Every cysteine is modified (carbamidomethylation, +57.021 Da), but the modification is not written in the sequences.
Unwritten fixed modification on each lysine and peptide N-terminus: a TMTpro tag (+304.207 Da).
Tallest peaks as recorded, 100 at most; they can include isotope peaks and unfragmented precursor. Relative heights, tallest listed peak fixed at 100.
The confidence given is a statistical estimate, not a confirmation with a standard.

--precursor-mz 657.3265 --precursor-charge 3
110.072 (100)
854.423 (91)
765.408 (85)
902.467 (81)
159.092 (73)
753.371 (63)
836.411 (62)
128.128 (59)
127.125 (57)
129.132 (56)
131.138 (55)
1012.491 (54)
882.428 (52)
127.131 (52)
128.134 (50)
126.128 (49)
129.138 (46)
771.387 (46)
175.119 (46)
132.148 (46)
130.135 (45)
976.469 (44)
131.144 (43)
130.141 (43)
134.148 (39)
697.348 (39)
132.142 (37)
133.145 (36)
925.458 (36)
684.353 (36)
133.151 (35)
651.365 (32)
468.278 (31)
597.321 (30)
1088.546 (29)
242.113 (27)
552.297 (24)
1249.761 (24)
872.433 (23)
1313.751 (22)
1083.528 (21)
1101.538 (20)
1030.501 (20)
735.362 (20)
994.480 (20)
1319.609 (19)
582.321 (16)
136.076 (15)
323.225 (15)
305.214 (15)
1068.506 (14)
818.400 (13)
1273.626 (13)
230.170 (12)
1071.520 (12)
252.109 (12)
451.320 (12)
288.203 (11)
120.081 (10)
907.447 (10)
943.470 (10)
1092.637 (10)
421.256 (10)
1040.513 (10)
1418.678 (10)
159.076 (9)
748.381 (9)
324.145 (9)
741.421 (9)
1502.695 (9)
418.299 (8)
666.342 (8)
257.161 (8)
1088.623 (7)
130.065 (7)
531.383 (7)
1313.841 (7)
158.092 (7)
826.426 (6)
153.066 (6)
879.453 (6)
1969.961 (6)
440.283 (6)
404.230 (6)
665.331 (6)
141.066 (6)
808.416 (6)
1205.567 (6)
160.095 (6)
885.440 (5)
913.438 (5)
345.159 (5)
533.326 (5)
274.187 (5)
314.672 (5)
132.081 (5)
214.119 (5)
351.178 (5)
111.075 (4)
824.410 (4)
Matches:
1. YNDGQWHNVMFVR [0.99]
Formula: C83[13C]7H129N23[15N]2O23S
Precursor error: -0.6 ppm
Backbone bonds with an ion: 11 of 12
Protein match: Laminin subunit alpha-4 (LAMA4, A0A9F2R0Q6)
Taxon: Python bivittatus
Fragment matches:
110.072,H immonium
111.075,H immonium 13C
120.081,F immonium
126.128,reporter
127.125,reporter
127.131,reporter
128.128,reporter
128.134,reporter
129.132,reporter
129.138,reporter
130.135,reporter
130.141,reporter
131.138,reporter
131.144,reporter
132.142,reporter
132.148,reporter
133.145,reporter
133.151,reporter
134.148,reporter
136.076,Y immonium
158.092,y1-NH3
159.092,W immonium
160.095,W immonium 13C
175.119,y1
214.119,int(NV)
252.109,int(HN)
257.161,y2-NH3
274.187,y2
305.214,tag ion
324.145,int(WH)
345.159,int(NVM)
351.178,int(HNV)
404.230,y3-NH3
421.256,y3
440.283,a1
468.278,b1
552.297,y4
582.321,b2
651.365,y5
697.348,b3
748.381,y6-NH3
765.408,y6
882.428,b5
885.440,y7-NH3
902.467,y7
1040.513,a6
1068.506,b6
1071.520,y8-NH3
1088.546,y8
1205.567,b7
1273.626,y10
1319.609,b8
1418.678,b9
1502.695,y12
1969.961,precursor

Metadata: The biological source of the sample is Python bivittatus. Conditions of this sample: material: heart ventricle tissue; mixed: pooled feeding timepoints (TMT multiplex). Proteins were subjected to digestion with trypsin. Instrument for these spectra: Q Exactive HF-X. Note that fragments of known charge are reported as if singly charged.